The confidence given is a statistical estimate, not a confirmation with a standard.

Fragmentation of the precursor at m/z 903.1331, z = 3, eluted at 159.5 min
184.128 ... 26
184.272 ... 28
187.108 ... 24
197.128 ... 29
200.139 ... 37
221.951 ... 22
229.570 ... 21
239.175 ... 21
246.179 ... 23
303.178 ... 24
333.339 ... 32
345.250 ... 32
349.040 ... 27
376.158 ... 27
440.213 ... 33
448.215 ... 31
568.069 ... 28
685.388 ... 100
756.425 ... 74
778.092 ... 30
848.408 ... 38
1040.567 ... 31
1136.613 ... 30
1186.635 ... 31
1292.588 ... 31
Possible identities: {"SVEEPYSTTGGLAVLYGNLAPN[Deamidated]GAVVK": "85%", "anything else": "15%"}
Modified residues: deamidation on N22
Chemical formula: C121H191N29O41
Calculated mass: 2706.3752 Da
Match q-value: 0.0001
Organism: Chlorobaculum tepidum
Stretches of unproven order: S1-V2, E3-Y16, G17-L19, P21-A24, V26-K27
Explained peaks: 685.388 -> y7 | 756.425 -> y8 | 440.213 -> int PN[Deamidated]GAV | 345.250 -> y3 | 1040.567 -> y11 | 187.108 -> b2 | 246.179 -> y2

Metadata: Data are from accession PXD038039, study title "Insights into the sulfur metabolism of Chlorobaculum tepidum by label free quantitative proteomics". The specimen is from Chlorobaculum tepidum TLS. Experimental condition: material: whole cell lysate; time: 40 hours post incubation. The protease used was trypsin. Fragmentation | HCD.